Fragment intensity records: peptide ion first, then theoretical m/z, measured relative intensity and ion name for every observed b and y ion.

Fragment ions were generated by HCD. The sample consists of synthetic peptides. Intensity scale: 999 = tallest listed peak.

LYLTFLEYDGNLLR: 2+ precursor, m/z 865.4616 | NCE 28
-----
* 175.119/266 "y1+"
* 277.155/999 "b2+"
* 288.203/143 "y2+"
* 390.239/159 "b3+"
* 491.286/187 "b4+"
* 572.352/358 "y5+"
* 638.355/192 "b5+"
* 687.378/282 "y6+"
* 850.442/692 "y7+"
* 979.484/773 "y8+"
* 1092.568/832 "y9+"
* 1239.637/532 "y10+"
* 1340.684/541 "y11+"
-----

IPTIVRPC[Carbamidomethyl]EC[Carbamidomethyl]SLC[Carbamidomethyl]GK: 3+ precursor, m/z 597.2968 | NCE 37
-----
* 147.113/250 "y1+"
* 204.134/436 "y2+"
* 211.144/157 "b2+"
* 312.192/37 "b3+"
* 364.165/647 "y3+"
* 477.249/118 "y4+"
* 564.281/38 "y5+"
* 633.773/56 "y10++"
* 683.307/363 "y11++"
* 724.312/46 "y6+"
* 739.849/680 "y12++"
* 790.373/999 "y13++"
* 838.899/255 "y14++"
* 1110.438/148 "y9+"
* 1313.634/45 "b11+"
-----

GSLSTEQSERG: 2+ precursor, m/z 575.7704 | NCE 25
-----
* 145.061/46 "b2+"
* 232.140/82 "y2+"
* 258.145/82 "b3+"
* 345.177/215 "b4+"
* 353.162/15 "y6++"
* 361.183/74 "y3+"
* 403.686/51 "y7++"
* 446.225/29 "b5+"
* 447.202/101 "y8++"
* 448.215/285 "y4+"
* 503.744/318 "y9++"
* 538.254/68 "b10++"
* 547.260/52 "y10++"
* 575.267/38 "b6+"
* 576.274/641 "y5+"
* 703.326/36 "b7+"
* 705.316/460 "y6+"
* 790.358/20 "b8+"
* 806.364/682 "y7+"
* 893.396/999 "y8+"
* 919.400/12 "b9+"
* 1006.480/60 "y9+"
-----

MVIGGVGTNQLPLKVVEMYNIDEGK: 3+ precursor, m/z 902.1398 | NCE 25
-----
* 147.113/38 "y1+"
* 231.116/999 "b2+"
* 333.177/87 "y3+"
* 344.200/135 "b3+"
* 401.222/78 "b4+"
* 448.204/99 "y4+"
* 458.243/91 "b5+"
* 557.312/97 "b6+"
* 561.288/39 "y5+"
* 675.331/61 "y6+"
* 817.927/152 "y14++"
* 838.394/107 "y7+"
* 874.469/113 "y15++"
* 957.482/65 "b10+"
* 969.435/68 "y8+"
* 995.519/68 "y17++"
* 1074.554/643 "y19++"
* 1098.477/158 "y9+"
* 1124.088/75 "y20++"
* 1152.599/132 "y21++"
* 1181.110/374 "y22++"
* 1197.546/98 "y10+"
* 1237.652/186 "y23++"
* 1296.614/85 "y11+"
-----

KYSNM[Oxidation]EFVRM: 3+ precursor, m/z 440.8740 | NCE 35
-----
* 150.058/160 "y1+"
* 292.166/67 "b2+"
* 306.159/346 "y2+"
* 320.642/88 "b5++"
* 379.198/59 "b3+"
* 405.228/927 "y3+"
* 493.241/366 "b4+"
* 552.296/999 "y4+"
* 640.276/55 "b5+"
* 681.339/401 "y5+"
* 769.319/62 "b6+"
-----

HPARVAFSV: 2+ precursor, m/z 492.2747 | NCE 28
-----
* 118.086/33 "y1+"
* 205.118/82 "y2+"
* 235.119/104 "b2+"
* 316.685/23 "b6++"
* 352.187/9 "y3+"
* 390.219/41 "b7++"
* 423.745/193 "y8++"
* 433.735/108 "b8++"
* 462.257/6 "b4+"
* 561.326/6 "b5+"
* 632.363/28 "b6+"
* 678.393/17 "y6+"
* 749.430/135 "y7+"
* 779.431/47 "b7+"
* 846.483/999 "y8+"
* 866.463/16 "b8+"
-----

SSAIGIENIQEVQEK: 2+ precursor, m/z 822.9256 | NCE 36
-----
* 147.113/185 "y1+"
* 175.071/211 "b2+"
* 246.108/999 "b3+"
* 276.155/242 "y2+"
* 359.193/68 "b4+"
* 404.214/464 "y3+"
* 416.214/267 "b5+"
* 503.282/696 "y4+"
* 529.298/38 "b6+"
* 632.325/557 "y5+"
* 658.341/64 "b7+"
* 760.384/561 "y6+"
* 873.468/237 "y7+"
* 885.468/32 "b9+"
* 987.511/360 "y8+"
* 1116.553/519 "y9+"
* 1229.637/126 "y10+"
* 1286.659/520 "y11+"
-----

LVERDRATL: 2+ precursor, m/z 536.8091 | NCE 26
-----
* 132.102/21 "y1+"
* 213.160/69 "b2+"
* 233.150/48 "y2+"
* 366.212/188 "y6++"
* 385.219/92 "b6++"
* 420.738/33 "b7++"
* 460.288/188 "y4+"
* 471.262/76 "b8++"
* 480.267/999 "y8++"
* 575.315/54 "y5+"
* 613.330/212 "b5+"
-----

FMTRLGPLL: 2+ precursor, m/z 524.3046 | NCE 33
-----
* 132.102/212 "y1+"
* 245.186/23 "y2+"
* 268.636/8 "b4++"
* 279.116/68 "b2+"
* 325.178/4 "b5++"
* 342.239/69 "y3+"
* 353.689/71 "b6++"
* 380.164/6 "b3+"
* 399.260/29 "y4+"
* 402.215/126 "b7++"
* 458.757/9 "b8++"
* 512.344/13 "y5+"
* 536.265/122 "b4+"
* 649.349/58 "b5+"
* 668.445/72 "y6+"
* 706.370/561 "b6+"
* 769.493/999 "y7+"
* 803.423/25 "b7+"
* 900.534/305 "y8+"
* 916.507/286 "b8+"
-----

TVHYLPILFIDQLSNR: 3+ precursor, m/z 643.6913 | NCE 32
-----
* 175.119/77 "y1+"
* 201.123/22 "b2+"
* 289.162/77 "y2+"
* 307.668/5 "b5++"
* 309.172/12 "y5++"
* 338.182/137 "b3+"
* 356.195/155 "b6++"
* 366.685/7 "y6++"
* 376.194/433 "y3+"
* 412.737/100 "b7++"
* 423.227/17 "y7++"
* 469.279/73 "b8++"
* 489.278/331 "y4+"
* 496.762/16 "y8++"
* 501.246/260 "b4+"
* 542.813/57 "b9++"
* 614.330/579 "b5+"
* 617.337/451 "y5+"
* 711.382/107 "b6+"
* 732.363/999 "y6+"
* 824.466/380 "b7+"
* 845.448/416 "y7+"
* 937.551/349 "b8+"
* 992.516/282 "y8+"
* 1084.619/165 "b9+"
* 1105.600/55 "y9+"
* 1197.703/9 "b10+"
* 1218.684/4 "y10+"
* 1312.730/8 "b11+"
* 1315.737/3 "y11+"
* 1440.789/5 "b12+"
-----

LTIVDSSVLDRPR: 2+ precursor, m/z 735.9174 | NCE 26
-----
* 175.119/95 "y1+"
* 215.139/70 "b2+"
* 272.172/162 "y2+"
* 328.223/55 "b3+"
* 428.273/938 "y3+"
* 465.262/999 "y8++"
* 522.775/44 "y9++"
* 542.318/53 "b5+"
* 572.309/59 "y10++"
* 628.852/77 "y11++"
* 629.350/39 "b6+"
* 656.384/51 "y5+"
* 679.375/48 "y12++"
* 815.451/41 "b8+"
* 842.484/48 "y7+"
* 928.535/43 "b9+"
* 929.516/88 "y8+"
* 1043.562/212 "b10+"
* 1044.543/109 "y9+"
* 1199.663/138 "b11+"
-----